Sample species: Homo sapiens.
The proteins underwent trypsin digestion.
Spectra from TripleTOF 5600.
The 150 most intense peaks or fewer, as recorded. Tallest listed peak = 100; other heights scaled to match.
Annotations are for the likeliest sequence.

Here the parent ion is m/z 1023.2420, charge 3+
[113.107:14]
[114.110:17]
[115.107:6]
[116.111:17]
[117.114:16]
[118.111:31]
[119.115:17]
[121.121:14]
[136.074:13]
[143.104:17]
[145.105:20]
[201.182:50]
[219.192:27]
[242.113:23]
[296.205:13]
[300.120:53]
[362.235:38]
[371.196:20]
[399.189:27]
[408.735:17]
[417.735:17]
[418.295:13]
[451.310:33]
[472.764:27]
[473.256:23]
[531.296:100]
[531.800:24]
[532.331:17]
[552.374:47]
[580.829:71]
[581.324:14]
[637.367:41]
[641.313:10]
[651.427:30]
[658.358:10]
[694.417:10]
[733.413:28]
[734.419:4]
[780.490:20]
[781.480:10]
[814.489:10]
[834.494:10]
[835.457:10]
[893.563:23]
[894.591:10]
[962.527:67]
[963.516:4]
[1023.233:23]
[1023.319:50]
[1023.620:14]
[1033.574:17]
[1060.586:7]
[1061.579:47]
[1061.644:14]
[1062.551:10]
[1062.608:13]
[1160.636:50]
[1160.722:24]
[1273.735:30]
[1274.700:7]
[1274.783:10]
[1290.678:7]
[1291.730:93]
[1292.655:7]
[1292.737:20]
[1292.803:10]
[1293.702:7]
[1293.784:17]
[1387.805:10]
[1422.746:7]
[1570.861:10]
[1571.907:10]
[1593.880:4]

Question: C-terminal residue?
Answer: Lysine [K].

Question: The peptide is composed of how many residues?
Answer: It has 23 residues.

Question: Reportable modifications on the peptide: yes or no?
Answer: Yes. Modification entry: an iTRAQ 8-plex tag on the N-terminus and an iTRAQ 8-plex tag on K23.

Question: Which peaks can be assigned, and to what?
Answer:
451.310: y(1) +K[iTRAQ8plex]
552.374: y(2) +T
651.427: y(3) +V
780.490: y(4) +E
893.563: y(5) +L
1291.730: y(9)
1422.746: y(10) +M
418.295: b(1) +[iTRAQ8plex]-L
532.331: b(2) +N
733.413: b(4) +SN
962.527: b(6) +TQ
1061.579: b(7) +V
1160.636: b(8) +V
1273.735: b(9) +L
1274.700: y(9)-17
637.367: y(9)-18^2+
1023.233: parent^3+
300.120: internal PSD
641.313: internal PSDVLE
113.107: reporter ion
114.110: reporter ion
115.107: reporter ion
116.111: reporter ion
117.114: reporter ion
118.111: reporter ion
119.115: reporter ion
121.121: reporter ion
734.419: b(4) 13C
1292.737: y(9) 13C

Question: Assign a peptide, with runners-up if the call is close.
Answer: [iTRAQ8plex]-LNSNTQVVLLSATMPSDVLEVTK[iTRAQ8plex] 99%

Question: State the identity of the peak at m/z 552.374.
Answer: The annotation at m/z 552.374 is y(2), which stands for the last 2 residues (TK), charge 1+.